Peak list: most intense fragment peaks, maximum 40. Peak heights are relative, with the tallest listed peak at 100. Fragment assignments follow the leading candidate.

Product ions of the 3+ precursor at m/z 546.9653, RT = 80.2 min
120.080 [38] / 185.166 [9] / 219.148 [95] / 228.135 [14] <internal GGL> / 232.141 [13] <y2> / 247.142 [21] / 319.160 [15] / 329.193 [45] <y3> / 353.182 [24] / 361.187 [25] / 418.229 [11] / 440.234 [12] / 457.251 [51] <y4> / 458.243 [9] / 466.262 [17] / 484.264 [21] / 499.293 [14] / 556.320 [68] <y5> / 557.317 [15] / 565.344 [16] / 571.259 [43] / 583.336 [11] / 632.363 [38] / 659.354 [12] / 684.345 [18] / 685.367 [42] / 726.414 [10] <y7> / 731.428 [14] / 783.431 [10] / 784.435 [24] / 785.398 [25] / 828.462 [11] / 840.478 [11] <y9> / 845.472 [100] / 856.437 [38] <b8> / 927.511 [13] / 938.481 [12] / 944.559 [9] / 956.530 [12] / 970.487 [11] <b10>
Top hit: EVQLVETGGGLVQPGR
Est. probability: 0.99
Alternatives: none close
Mods: none
Molecular formula: C70H119N21O24
Monoisotopic mass: 1637.8737 Da
Error: +0.2 ppm
Intensity explained: 26%
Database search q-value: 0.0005
Observed mass: 1637.874 Da
Stretches of unproven order: E1-T7, G15-R16

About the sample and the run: The sample: organism: Saccharomyces cerevisiae. The proteins underwent trypsin digestion. The peptide ions were fragmented by HCD.